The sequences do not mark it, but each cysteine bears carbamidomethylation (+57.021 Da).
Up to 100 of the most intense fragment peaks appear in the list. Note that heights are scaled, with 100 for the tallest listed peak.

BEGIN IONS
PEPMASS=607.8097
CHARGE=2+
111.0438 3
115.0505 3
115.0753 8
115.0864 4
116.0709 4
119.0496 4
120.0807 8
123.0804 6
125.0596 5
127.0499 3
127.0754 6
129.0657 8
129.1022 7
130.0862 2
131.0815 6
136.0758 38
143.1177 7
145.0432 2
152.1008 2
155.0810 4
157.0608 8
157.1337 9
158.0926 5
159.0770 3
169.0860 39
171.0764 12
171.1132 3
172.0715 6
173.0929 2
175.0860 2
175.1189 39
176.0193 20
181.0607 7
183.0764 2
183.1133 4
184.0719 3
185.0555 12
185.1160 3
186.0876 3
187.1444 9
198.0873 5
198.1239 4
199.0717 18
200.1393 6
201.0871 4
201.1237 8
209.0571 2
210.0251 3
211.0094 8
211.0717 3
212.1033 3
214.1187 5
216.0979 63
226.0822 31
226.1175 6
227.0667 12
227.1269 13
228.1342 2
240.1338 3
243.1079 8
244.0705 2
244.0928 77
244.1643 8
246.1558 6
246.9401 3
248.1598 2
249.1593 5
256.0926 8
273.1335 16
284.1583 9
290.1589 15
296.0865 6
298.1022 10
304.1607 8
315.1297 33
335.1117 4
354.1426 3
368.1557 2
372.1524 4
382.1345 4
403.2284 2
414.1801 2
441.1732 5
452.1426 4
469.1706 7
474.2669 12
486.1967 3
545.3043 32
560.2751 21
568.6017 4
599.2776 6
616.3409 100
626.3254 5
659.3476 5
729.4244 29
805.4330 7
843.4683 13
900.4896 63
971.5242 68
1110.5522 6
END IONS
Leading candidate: NEAGNIAAAVER 99%
Elemental formula: C49H83N17O19
Calculated monoisotopic mass: 1213.6051 Da
Precursor mass error: -0.2 ppm
Share of listed intensity explained: 59%
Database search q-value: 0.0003
Order not fixed by the main ion series: N1-E2
Fragment assignments: 616.3409: y6; 244.0928: b2; 971.5242: y10; 900.4896: y9; 216.0979: a2; 175.1189: y1; 315.1297: b3; 545.3043: y5; 226.0822: b2-H2O; 729.4244: y7; 843.4683: y8; 474.2669: y4; 227.0667: b2-NH3; 298.1022: b3-NH3; 129.0657: int(AG); 304.1607: y2; 243.1079: int(AGN); 143.1177: int(AV-CO); 469.1706: b5-NH3; 172.0715: int(GN); 599.2776: b6; 200.1393: int(NI-CO); 158.0926: y1-NH3; 214.1187: int(AAA); 372.1524: b4; 201.0871: int(EA); 171.1132: int(AV); 486.1967: b5; 354.1426: b4-H2O; 173.0929: int(EA-CO); 403.2284: y3; 228.1342: int(NI); 183.0764: int(EA-H2O)

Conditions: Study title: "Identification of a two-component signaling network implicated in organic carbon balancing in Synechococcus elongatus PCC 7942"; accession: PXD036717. The origin of the sample is Synechococcus elongatus PCC 7942 = FACHB-805. The sample: strain: PCC 7942; material: cells; genotype: sucrose export strain (CscB-SPS); extract: streptavidin-enriched biotinylated proteins; comparison: RpaA-APEX2 bait versus parent strain without fusion. The peptides result from digestion with trypsin. Acquisition instrument: Q Exactive. Multiply charged fragments may be listed at their singly charged m/z, since the data were charge-deconvoluted.